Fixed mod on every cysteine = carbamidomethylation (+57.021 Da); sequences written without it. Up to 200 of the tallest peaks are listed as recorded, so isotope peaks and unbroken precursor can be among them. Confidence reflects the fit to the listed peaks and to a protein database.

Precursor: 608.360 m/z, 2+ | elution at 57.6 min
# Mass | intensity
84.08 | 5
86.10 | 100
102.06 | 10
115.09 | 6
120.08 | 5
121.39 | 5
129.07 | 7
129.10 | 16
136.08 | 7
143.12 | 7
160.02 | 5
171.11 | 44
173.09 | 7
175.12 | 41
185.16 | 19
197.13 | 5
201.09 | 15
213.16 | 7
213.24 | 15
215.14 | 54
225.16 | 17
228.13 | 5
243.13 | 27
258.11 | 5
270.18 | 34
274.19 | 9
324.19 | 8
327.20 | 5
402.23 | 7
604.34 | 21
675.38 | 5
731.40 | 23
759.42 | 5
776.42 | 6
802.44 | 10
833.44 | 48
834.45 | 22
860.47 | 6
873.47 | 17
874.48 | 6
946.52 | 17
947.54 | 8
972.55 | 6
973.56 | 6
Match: IGVIGTAGTIASR
Posterior probability: 0.90
Mods: none; Calculated mass: 1214.6983 Da; Share of listed intensity explained: 64%; Bonds covered: 7 of 12; Precursor neutral mass: 1214.705 Da
Annotated peaks: 86.10 -> imm. L/I; 215.14 -> int TI; 833.44 -> y9; 171.11 -> b2; 175.12 -> y1; 270.18 -> b3; 834.45 -> y9 13C; 604.34 -> y6; 185.16 -> int VI-CO; 946.52 -> y10; 213.16 -> int VI; 173.09 -> int TA; 129.07 -> int AG; 143.12 -> a2; 776.42 -> y8; 197.13 -> int TI-H2O; 675.38 -> y7; 327.20 -> int GVIG

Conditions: Source organism: Microbacterium sp. LEw-1055. Conditions of this sample: strain: Viu22. Protein cleavage by trypsin. Data were collected on Q Exactive HF.